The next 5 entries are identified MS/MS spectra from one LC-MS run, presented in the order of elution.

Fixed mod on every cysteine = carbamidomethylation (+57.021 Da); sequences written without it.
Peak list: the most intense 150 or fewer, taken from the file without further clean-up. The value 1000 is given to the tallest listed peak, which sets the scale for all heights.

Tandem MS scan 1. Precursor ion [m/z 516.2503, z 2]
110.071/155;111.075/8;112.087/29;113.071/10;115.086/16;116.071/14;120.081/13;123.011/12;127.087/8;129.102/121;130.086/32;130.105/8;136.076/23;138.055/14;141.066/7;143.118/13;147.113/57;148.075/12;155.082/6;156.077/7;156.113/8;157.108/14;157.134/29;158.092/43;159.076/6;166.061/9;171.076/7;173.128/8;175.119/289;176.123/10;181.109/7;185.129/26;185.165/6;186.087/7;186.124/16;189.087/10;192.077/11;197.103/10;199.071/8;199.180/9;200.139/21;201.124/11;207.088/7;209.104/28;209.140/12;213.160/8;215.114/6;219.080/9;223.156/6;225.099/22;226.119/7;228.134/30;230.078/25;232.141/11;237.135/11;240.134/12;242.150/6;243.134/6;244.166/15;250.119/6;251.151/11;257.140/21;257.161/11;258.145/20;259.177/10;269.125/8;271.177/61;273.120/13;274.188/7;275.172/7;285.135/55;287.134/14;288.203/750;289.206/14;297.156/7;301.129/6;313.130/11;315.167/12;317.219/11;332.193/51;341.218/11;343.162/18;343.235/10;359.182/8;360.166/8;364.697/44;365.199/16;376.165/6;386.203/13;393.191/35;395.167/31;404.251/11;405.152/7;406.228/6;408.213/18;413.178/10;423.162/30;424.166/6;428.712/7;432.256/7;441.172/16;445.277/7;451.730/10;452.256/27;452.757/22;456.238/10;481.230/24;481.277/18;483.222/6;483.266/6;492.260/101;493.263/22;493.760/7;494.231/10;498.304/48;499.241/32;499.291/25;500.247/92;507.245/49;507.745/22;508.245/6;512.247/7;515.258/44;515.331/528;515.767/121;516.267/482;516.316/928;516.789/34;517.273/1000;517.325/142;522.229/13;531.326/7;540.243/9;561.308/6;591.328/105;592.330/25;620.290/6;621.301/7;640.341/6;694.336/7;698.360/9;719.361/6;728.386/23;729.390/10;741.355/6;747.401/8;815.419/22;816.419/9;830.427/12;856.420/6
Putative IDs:
  ESSHVVSMR, probability 99%
Cleavages seen: 7 of 8
Neutral mass: 1030.486 Da
Order not fixed by the main ion series: S7-M8
Peak annotations: 175.119 -> y1 | 110.071 -> immonium H | 591.328 -> y5 | 492.260 -> y4 | 507.245 -> p-H2O++ | 364.697 -> y6++ | 158.092 -> y1-NH3 | 393.191 -> y3 | 423.162 -> b4-H2O | 112.087 -> immonium R-NH3 | 592.330 -> y5 M+1 | 728.386 -> y6 | 493.263 -> y4 M+1 | 815.419 -> y7 | 507.745 -> p-H2O++ M+1 | 408.213 -> y7++ | 441.172 -> b4 | 365.199 -> y6++ M+1 | 157.108 -> y1-H2O | 522.229 -> b5-H2O | 176.123 -> y1 M+1 | 729.390 -> y6 M+1 | 413.178 -> a4 | 189.087 -> a2 | 451.730 -> y8++ | 540.243 -> b5 | 816.419 -> y7 M+1 | 199.071 -> b2-H2O | 111.075 -> immonium H M+1 | 621.301 -> b6-H2O | 512.247 -> a5 | 508.245 -> p-H2O++ M+2 | 424.166 -> b4-H2O M+1 | 376.165 -> y3-NH3

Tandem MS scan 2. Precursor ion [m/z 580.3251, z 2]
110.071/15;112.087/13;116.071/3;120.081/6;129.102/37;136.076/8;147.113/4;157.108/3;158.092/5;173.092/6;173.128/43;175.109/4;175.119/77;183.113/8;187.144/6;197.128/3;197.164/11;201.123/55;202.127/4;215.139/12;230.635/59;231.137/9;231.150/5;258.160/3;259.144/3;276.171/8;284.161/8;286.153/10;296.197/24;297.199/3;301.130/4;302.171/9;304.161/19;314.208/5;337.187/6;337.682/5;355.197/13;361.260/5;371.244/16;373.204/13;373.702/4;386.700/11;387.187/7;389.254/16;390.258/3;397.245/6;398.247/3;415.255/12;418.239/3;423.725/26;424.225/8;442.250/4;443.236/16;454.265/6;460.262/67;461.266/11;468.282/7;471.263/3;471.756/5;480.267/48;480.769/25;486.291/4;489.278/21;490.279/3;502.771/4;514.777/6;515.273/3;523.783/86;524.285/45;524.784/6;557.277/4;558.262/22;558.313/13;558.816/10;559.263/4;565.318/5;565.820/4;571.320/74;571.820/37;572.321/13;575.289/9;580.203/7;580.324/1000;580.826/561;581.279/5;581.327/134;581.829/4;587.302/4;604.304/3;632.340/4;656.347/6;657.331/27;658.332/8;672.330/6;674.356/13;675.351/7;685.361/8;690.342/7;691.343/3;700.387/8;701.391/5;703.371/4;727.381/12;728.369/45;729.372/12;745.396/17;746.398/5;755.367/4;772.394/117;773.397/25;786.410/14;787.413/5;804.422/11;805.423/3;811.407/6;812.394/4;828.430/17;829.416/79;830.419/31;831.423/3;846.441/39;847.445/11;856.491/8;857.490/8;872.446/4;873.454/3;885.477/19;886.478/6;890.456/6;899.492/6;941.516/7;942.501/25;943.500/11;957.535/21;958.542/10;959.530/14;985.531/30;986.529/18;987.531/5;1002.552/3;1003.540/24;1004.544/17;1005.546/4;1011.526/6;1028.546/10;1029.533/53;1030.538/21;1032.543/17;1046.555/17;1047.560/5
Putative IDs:
  ISITAVDRER, probability 99%
Cleavages seen: 9 of 9
Neutral mass: 1158.636 Da
Order not fixed by the main ion series: none
Peak annotations: 580.324 -> p++ | 580.826 -> p++ M+1 | 581.327 -> p++ M+2 | 523.783 -> y9++ | 829.416 -> y7-NH3 | 175.119 -> y1 | 571.320 -> p-H2O++ | 460.262 -> y3 | 201.123 -> b2 | 1029.533 -> y9-NH3 | 480.267 -> y8++ | 524.285 -> y9++ M+1 | 728.369 -> y6-NH3 | 173.128 -> a2 | 846.441 -> y7 | 571.820 -> p-H2O++ M+1 | 830.419 -> y7-NH3 M+1 | 985.531 -> b9 | 657.331 -> y5-NH3 | 423.725 -> y7++ | 480.769 -> y8++ M+1 | 942.501 -> y8-NH3 | 296.197 -> b3-H2O | 558.262 -> y4-NH3 | 957.535 -> a9 | 1030.538 -> y9-NH3 M+1 | 304.161 -> y2 | 1046.555 -> y9 | 828.430 -> y7-H2O | 745.396 -> y6 | 443.236 -> y3-NH3 | 959.530 -> y8 | 674.356 -> y5 | 572.321 -> p-H2O++ M+2 | 112.087 -> immonium R-NH3 | 373.204 -> y6++ | 415.255 -> b4 | 727.381 -> y6-H2O | 729.372 -> y6-NH3 M+1 | 215.139 -> internal-IT | 461.266 -> y3 M+1 | 943.500 -> y8-NH3 M+1 | 847.445 -> y7 M+1 | 286.153 -> y2-H2O | 1028.546 -> y9-H2O | 958.542 -> a9 M+1 | 575.289 -> y4 | 302.171 -> internal-SIT | 183.113 -> b2-H2O | 700.387 -> b7 | 658.332 -> y5-NH3 M+1 | 856.491 -> b8 | 284.161 -> internal-SIT-H2O | 424.225 -> y7++ M+1 | 857.490 -> b8 M+1 | 941.516 -> y8-H2O | 468.282 -> b5-H2O | 387.187 -> internal-TAVD | 514.777 -> y9-H2O++ | 397.245 -> b4-H2O | 656.347 -> y5-H2O | 187.144 -> internal-IT-CO | 173.092 -> internal-TA | 524.784 -> y9++ M+2 | 314.208 -> b3 | 746.398 -> y6 M+1 | 471.756 -> y8-NH3++ | 1047.560 -> y9 M+1 | 701.391 -> b7 M+1 | 158.092 -> y1-NH3 | 337.682 -> y5++ | 442.250 -> y3-H2O | 557.277 -> y4-H2O | 486.291 -> b5 | 559.263 -> y4-NH3 M+1 | 202.127 -> b2 M+1 | 581.829 -> p++ M+3 | 197.128 -> internal-IT-H2O | 157.108 -> y1-H2O | 831.423 -> y7-NH3 M+2 | 398.247 -> b4-H2O M+1 | 297.199 -> b3-H2O M+1 | 471.263 -> y8-H2O++
Apparently also in the isolation window: KFIPADGGISR [z=2] - 276.171 -> b2 | 389.254 -> b3 | 489.278 -> y5 | 604.304 -> y6 | 772.394 -> y8 | 786.410 -> b8 | 885.477 -> y9 | 899.492 -> b9 | 986.529 -> b10 | 1032.543 -> y10

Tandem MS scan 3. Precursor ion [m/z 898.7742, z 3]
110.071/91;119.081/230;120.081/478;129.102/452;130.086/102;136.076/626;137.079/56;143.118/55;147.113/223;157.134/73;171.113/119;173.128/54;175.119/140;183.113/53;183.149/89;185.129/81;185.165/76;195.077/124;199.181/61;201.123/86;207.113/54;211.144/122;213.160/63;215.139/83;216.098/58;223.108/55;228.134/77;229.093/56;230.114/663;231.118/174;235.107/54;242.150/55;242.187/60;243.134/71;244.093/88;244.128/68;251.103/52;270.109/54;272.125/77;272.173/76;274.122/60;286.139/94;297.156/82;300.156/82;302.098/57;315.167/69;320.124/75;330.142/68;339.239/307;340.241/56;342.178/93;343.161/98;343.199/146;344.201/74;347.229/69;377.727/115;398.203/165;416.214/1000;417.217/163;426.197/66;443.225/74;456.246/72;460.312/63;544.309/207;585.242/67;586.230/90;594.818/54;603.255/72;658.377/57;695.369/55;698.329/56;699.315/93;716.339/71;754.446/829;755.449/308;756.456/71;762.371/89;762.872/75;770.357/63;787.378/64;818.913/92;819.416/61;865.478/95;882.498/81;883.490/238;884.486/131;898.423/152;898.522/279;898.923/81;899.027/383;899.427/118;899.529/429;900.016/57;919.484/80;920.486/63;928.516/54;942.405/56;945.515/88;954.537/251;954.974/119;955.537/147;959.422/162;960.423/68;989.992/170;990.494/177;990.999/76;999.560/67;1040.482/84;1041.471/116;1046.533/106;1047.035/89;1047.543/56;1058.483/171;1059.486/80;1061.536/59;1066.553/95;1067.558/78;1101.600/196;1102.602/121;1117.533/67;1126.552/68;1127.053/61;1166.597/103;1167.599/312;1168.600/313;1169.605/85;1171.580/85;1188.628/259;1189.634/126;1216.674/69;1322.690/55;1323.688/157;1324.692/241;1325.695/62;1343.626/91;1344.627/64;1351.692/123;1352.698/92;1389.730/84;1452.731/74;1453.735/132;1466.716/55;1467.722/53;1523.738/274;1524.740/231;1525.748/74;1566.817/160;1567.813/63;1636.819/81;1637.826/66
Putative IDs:
  LGGNTCLAGDVIGDYSFAEPLKPGDK, probability 99%
Cleavages seen: 19 of 25
Neutral mass: 2693.301 Da
Order not fixed by the main ion series: L1-G2, G9-D10, F17-A18, P20-L21, P23-D25
Peak annotations: 416.214 -> y4 | 754.446 -> y7 | 136.076 -> immonium Y | 120.081 -> immonium F | 129.102 -> y1-H2O | 755.449 -> y7 M+1 | 339.239 -> internal-PLK | 1523.738 -> y14 | 1188.628 -> y11 | 883.490 -> y8 | 1524.740 -> y14 M+1 | 147.113 -> y1 | 544.309 -> y5 | 1101.600 -> y10 | 990.494 -> y19++ M+1 | 989.992 -> y19++ | 398.203 -> y4-H2O | 417.217 -> y4 M+1 | 959.422 -> b10 | 884.486 -> y8 M+1 | 1189.634 -> y11 M+1 | 1351.692 -> y12 | 211.144 -> internal-PL | 1102.602 -> y10 M+1 | 171.113 -> b2 | 1041.471 -> b11-NH3 | 377.727 -> y7++ | 1046.533 -> y20++ | 130.086 -> y1-NH3 | 343.161 -> internal-AGDV | 865.478 -> y8-H2O | 286.139 -> internal-IGD | 342.178 -> b4 | 699.315 -> b7-NH3 | 818.913 -> y15++ | 1352.698 -> y12 M+1 | 1343.626 -> b14 | 586.230 -> b6-NH3 | 762.371 -> y14++ | 1047.035 -> y20++ M+1 | 183.149 -> internal-PL-CO | 244.093 -> internal-AGD | 1171.580 -> b12 | 1040.482 -> b11-H2O | 1636.819 -> y15 | 185.129 -> internal-LA | 228.134 -> b3 | 272.125 -> internal-GDV | 990.999 -> y19++ M+2 | 185.165 -> internal-VI-CO | 762.872 -> y14++ M+1 | 1525.748 -> y14 M+2 | 443.225 -> b5 | 157.134 -> internal-LA-CO | 603.255 -> b6 | 716.339 -> b7 | 756.456 -> y7 M+2 | 960.423 -> b10 M+1 | 1126.552 -> y21++ | 244.128 -> y2-H2O | 330.142 -> internal-GGNT | 585.242 -> b6-H2O | 1637.826 -> y15 M+1 | 426.197 -> b5-NH3 | 1344.627 -> b14 M+1 | 787.378 -> b8 | 770.357 -> b8-NH3 | 213.160 -> internal-VI | 819.416 -> y15++ M+1 | 1127.053 -> y21++ M+1 | 274.122 -> internal-CL | 242.187 -> internal-LK | 216.098 -> internal-NT | 942.405 -> b10-NH3 | 340.241 -> internal-PLK M+1 | 698.329 -> b7-H2O | 137.079 -> immonium Y M+1 | 1047.543 -> y20++ M+2 | 229.093 -> internal-GGN | 223.108 -> internal-YS-CO | 242.150 -> internal-LAG | 1466.716 -> y13 | 143.118 -> a2 | 270.109 -> internal-PGD | 594.818 -> y11++ | 207.113 -> internal-SF-CO | 235.107 -> internal-SF | 1467.722 -> y13 M+1 | 251.103 -> internal-YS

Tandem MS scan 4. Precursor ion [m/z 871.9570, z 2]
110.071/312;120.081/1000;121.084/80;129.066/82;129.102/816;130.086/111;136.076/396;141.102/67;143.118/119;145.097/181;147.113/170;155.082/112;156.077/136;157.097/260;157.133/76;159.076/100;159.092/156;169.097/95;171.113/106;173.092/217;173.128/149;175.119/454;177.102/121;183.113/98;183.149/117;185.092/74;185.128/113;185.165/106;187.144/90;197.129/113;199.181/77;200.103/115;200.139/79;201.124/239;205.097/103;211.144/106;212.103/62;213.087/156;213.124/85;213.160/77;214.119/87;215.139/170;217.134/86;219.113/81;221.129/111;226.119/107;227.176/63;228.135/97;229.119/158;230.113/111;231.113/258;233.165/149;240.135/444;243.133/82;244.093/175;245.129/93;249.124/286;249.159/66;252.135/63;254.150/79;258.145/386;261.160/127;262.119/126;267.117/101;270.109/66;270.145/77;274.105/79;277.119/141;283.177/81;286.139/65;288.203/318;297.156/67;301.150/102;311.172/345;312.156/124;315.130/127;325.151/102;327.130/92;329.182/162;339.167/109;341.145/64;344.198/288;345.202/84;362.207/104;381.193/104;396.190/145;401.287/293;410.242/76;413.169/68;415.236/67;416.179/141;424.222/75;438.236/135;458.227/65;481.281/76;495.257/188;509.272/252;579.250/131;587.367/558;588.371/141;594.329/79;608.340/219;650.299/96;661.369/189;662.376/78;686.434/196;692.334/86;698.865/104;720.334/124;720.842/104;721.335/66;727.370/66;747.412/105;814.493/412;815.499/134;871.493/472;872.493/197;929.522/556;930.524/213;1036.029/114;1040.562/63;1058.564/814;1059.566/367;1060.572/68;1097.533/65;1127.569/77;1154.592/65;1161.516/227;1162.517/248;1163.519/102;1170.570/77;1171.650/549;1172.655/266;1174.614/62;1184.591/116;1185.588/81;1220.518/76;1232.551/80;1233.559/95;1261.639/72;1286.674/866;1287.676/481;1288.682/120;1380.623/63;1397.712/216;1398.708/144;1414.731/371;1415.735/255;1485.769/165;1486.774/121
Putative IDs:
  GVTAQDLEDQVWILR, probability 99%
Cleavages seen: 13 of 14
Neutral mass: 1741.899 Da
Order not fixed by the main ion series: G1-V2
Peak annotations: 1286.674 -> y10 | 129.102 -> a2 | 1058.564 -> y8 | 587.367 -> y4 | 929.522 -> y7 | 1171.650 -> y9 | 1287.676 -> y10 M+1 | 175.119 -> y1 | 240.135 -> b3-H2O | 814.493 -> y6 | 258.145 -> b3 | 1414.731 -> y11 | 1059.566 -> y8 M+1 | 311.172 -> b4-H2O | 288.203 -> y2 | 401.287 -> y3 | 1172.655 -> y9 M+1 | 157.097 -> b2 | 1415.735 -> y11 M+1 | 201.124 -> internal-VT | 173.092 -> internal-TA | 1397.712 -> y11-NH3 | 930.524 -> y7 M+1 | 686.434 -> y5 | 145.097 -> internal-TA-CO | 244.093 -> internal-QD | 215.139 -> internal-LE-CO | 1485.769 -> y12 | 329.182 -> b4 | 229.119 -> internal-DL | 159.092 -> immonium W | 173.128 -> internal-VT-CO | 1398.708 -> y11-NH3 M+1 | 588.371 -> y4 M+1 | 416.179 -> internal-TAQD | 815.499 -> y6 M+1 | 315.130 -> internal-AQD | 1486.774 -> y12 M+1 | 1288.682 -> y10 M+2 | 200.103 -> internal-AQ | 155.082 -> internal-TA-H2O | 698.865 -> y11-H2O++ | 301.150 -> internal-TAQ | 183.113 -> internal-VT-H2O | 228.135 -> internal-QV | 243.133 -> internal-LE | 200.139 -> internal-QV-CO | 199.181 -> internal-IL-CO | 1060.572 -> y8 M+2 | 227.176 -> internal-IL | 1040.562 -> y8-H2O

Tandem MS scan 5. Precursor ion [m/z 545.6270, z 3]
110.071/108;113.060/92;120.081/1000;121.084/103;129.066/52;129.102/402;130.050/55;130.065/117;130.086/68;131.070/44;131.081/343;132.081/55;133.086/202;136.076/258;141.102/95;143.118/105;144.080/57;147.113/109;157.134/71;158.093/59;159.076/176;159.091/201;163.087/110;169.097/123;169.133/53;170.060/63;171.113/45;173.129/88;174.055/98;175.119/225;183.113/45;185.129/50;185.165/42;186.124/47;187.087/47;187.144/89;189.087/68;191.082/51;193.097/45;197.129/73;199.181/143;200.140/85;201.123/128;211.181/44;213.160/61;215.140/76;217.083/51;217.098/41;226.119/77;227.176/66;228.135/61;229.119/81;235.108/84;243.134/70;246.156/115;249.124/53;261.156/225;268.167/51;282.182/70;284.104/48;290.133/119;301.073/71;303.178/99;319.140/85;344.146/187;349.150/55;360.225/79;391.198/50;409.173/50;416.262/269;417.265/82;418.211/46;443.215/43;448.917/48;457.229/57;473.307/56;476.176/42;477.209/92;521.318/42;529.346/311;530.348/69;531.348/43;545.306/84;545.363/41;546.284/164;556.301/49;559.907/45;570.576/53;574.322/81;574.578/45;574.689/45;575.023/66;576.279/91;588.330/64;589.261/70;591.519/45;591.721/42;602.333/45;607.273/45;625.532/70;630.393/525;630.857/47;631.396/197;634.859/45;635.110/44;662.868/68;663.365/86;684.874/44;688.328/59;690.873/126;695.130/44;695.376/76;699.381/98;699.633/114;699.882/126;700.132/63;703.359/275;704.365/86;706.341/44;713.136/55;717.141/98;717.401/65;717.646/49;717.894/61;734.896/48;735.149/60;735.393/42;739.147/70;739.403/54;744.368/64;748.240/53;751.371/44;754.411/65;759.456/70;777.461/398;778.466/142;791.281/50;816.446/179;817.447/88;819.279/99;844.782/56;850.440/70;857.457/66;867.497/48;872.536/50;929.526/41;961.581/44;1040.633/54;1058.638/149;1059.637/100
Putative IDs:
  SEGYLGVLIDDLVNK, probability 99%
Cleavages seen: 10 of 14
Neutral mass: 1633.859 Da
Order not fixed by the main ion series: S1-E2, G3-G6
Peak annotations: 129.102 -> y1-H2O | 131.081 -> y2++ | 703.359 -> y6 | 136.076 -> immonium Y | 261.156 -> y2 | 816.446 -> y7 | 147.113 -> y1 | 817.447 -> y7 M+1 | 704.365 -> y6 M+1 | 360.225 -> y3 | 589.261 -> b6-H2O | 130.086 -> y1-NH3 | 189.087 -> a2 | 588.330 -> y5 | 688.328 -> b7-H2O | 473.307 -> y4 | 217.083 -> b2 | 607.273 -> b6 | 706.341 -> b7 | 929.526 -> y8

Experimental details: Proteins were cut into peptides with trypsin. Acquisition: HCD on Orbitrap Exploris 480.